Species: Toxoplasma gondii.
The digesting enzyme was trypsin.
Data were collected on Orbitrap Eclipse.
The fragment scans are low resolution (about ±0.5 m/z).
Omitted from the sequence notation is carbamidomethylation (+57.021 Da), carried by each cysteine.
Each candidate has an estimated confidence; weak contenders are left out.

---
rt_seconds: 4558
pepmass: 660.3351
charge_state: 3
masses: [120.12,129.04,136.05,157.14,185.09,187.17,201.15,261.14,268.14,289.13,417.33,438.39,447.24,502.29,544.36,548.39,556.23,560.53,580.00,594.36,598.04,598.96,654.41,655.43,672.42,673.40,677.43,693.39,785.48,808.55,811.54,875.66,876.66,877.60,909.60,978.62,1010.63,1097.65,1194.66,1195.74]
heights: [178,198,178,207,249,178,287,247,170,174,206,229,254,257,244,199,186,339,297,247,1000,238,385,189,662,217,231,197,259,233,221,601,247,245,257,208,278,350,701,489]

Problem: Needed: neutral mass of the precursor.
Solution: Mass (neutral) 1977.983 Da, computed as (m/z − 1.00728) × 3.

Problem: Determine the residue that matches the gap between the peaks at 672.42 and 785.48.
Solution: The peaks are 113.06 apart, matching leucine or isoleucine (L/I) with residue mass 113.08.

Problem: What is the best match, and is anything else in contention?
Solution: QAALCAGIPSTTDVFSVNK [secure]

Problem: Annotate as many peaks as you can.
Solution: F immonium at 120.12 | y2 at 261.14 | y4 at 447.24 | b5 at 544.36 | y5 at 594.36 | y11^2 at 598.04 | b7 at 672.42 | b7 13C at 673.40 | y6 or b14^2 at 693.39 | b8 at 785.48 | y7 at 808.55 | y8 at 909.60 | y9 at 1010.63 | y10 at 1097.65 | y11 at 1194.66 | y11 13C at 1195.74

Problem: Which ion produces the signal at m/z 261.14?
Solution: At m/z 261.14 the ion is y2, which denotes the last 2 residues (NK), charge 1+.